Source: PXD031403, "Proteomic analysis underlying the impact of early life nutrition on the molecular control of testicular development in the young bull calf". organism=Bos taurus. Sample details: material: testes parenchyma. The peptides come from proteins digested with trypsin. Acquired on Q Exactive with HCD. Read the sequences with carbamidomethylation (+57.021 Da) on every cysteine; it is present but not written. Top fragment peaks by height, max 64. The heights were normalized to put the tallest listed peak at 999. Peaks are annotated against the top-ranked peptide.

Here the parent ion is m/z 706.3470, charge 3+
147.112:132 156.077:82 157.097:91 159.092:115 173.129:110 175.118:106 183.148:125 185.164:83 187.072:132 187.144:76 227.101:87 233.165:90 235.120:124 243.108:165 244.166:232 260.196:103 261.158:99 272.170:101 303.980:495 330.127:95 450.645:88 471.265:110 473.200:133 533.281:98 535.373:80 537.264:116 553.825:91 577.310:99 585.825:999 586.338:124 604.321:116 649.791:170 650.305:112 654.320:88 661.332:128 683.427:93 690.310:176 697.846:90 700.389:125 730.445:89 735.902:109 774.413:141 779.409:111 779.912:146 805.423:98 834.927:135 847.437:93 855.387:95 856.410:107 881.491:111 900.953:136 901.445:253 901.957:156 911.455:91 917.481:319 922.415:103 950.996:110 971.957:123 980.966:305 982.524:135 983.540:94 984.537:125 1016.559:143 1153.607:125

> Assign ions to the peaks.
175.118 y1; 272.170 y2; 533.281 y4; 604.321 y5; 917.481 y8; 1016.559 y9; 1153.607 y10; 577.310 y10++; 735.902 y13++; 779.409 y14++; 900.953 y16++; 980.966 y17++; 157.097 b2; 971.957 b18++; 834.927 y15-NH3++; 779.912 y14++ isotope

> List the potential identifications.
GVCDQSFGIHVAELANFPR, 0.99

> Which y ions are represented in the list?
y1, y2, y4, y5, y8, y9, y10, y13, y14, y16 and y17.

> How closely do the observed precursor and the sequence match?
Calc. m/z 706.3459, error +1.5 ppm.